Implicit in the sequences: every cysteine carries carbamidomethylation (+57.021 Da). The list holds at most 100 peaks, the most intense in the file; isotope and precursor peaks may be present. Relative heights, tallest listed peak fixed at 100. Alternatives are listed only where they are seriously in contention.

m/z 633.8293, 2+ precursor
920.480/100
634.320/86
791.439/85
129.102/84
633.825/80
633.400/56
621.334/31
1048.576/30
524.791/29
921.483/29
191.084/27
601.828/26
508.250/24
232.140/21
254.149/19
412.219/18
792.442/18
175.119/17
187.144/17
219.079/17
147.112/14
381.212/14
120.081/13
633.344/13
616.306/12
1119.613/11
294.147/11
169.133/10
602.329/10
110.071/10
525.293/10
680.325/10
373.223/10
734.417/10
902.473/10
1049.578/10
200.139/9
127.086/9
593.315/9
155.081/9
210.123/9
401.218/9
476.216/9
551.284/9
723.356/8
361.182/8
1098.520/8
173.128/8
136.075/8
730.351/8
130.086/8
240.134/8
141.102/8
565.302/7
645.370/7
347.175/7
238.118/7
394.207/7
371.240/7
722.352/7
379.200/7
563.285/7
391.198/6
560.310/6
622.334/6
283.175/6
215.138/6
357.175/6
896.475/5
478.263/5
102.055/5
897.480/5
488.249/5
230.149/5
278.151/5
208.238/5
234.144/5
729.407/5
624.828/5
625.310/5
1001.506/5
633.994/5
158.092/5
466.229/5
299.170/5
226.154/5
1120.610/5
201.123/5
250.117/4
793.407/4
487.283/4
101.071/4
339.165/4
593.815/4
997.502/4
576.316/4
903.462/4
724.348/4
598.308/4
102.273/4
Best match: M(+15.99)AKEGLLFEGR (99%)
Modified residues: oxidation on M1; Elemental formula: C55H91N15O17S; Cleavages seen: 10 of 10; From protein: Hexokinase-1 (HK1, P19367); Residues: 313-323; Species: Homo sapiens
Assignments: {"102.055": "immonium E", "120.081": "immonium F", "155.081": "b2-64", "158.092": "y1-17", "175.119": "y1", "191.084": "a2", "200.139": "internal AK", "219.079": "b2", "232.140": "y2", "283.175": "b3-64", "347.175": "b3", "361.182": "y3", "412.219": "b4-64", "476.216": "b4", "508.250": "y4", "524.791": "y9^2", "525.293": "y9^2+i", "560.310": "y10^2", "601.828": "precursor-64^2", "602.329": "precursor-64^2+i", "621.334": "y5", "622.334": "y5+i", "624.828": "precursor-18^2", "625.310": "precursor-17^2", "633.825": "precursor^2", "734.417": "y6", "791.439": "y7", "792.442": "y7+i", "902.473": "y8-18", "903.462": "y8-17", "920.480": "y8", "921.483": "y8+i", "1048.576": "y9", "1049.578": "y9+i", "1119.613": "y10", "1120.610": "y10+i"}

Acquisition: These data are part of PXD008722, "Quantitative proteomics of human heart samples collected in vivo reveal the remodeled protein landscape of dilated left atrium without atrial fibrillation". Species: Homo sapiens. The sample: material: right atrium biopsy; clinical group: mitral valve regurgitation; fraction: 12. The digestion used trypsin. The peptide ions were fragmented by HCD; the mass spectrometer was Q Exactive.